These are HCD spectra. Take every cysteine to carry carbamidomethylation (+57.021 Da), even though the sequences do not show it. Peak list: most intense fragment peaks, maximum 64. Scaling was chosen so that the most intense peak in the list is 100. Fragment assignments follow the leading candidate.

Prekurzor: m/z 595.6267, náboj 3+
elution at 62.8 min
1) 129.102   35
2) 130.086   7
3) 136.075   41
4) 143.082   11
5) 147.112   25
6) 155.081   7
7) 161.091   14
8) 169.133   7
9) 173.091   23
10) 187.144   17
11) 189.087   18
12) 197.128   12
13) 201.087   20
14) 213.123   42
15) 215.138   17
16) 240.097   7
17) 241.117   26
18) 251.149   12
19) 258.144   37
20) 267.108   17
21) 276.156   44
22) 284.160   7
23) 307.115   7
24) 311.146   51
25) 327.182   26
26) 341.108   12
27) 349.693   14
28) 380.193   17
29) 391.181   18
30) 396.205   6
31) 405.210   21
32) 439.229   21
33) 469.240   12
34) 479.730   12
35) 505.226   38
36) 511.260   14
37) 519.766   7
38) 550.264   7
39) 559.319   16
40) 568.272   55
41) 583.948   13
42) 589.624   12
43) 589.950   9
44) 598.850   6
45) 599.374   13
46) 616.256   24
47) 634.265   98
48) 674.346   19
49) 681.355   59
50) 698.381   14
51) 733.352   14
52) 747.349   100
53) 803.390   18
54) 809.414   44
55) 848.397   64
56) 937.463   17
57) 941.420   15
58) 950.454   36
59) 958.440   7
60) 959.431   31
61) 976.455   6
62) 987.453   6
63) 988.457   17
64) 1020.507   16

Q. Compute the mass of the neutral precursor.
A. 1783.858 Da, found by subtracting 1.00728 from the m/z and multiplying the difference by 3.

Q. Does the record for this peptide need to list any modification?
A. No, nothing to report.

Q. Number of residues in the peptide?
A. Length: 15 residues.

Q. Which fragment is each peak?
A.
129.10: y(1)-H2O
130.09: y(1)-NH3
147.11: y(1)
161.09: a(2)
187.14: internal-TI-CO
189.09: b(2)
197.13: internal-TI-H2O
215.14: internal-TI
251.15: internal-IH
258.14: y(2)-H2O
267.11: internal-HE
276.16: y(2)
284.16: b(3)-H2O
380.19: internal-IHE
391.18: y(3)
396.21: b(7)-H2O++
405.21: b(7)++
439.23: b(4)
469.24: b(8)++
479.73: y(8)-H2O++
505.23: y(4)
519.77: b(9)++
550.26: b(5)-H2O
568.27: b(5)
589.62: prec-H2O+++
589.95: prec-NH3+++
616.26: y(5)-H2O
634.27: y(5)
681.36: b(6)
733.35: y(12)-H2O++
747.35: y(6)
809.41: b(7)
848.40: y(7)
937.46: b(8)
958.44: y(8)-H2O
959.43: y(8)-NH3
976.46: y(8)
1020.51: b(9)-H2O

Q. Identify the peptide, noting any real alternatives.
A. STIHELQQTLENDEK
Assignment confidence: 99%

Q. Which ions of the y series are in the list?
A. y1, y2, y3, y4, y5, y6, y7 and y8.

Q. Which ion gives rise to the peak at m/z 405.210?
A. For m/z 405.210, the assignment is b(7)++: the first 7 residues (STIHELQ), charge 2+.

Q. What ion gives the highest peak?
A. The ion y(6) gives the peak at m/z 747.349; it corresponds to the last 6 residues (LENDEK), charge 1+.

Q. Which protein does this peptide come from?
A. THO complex subunit 7 (THOC7, Q6I9Y2), residues 172 to 186.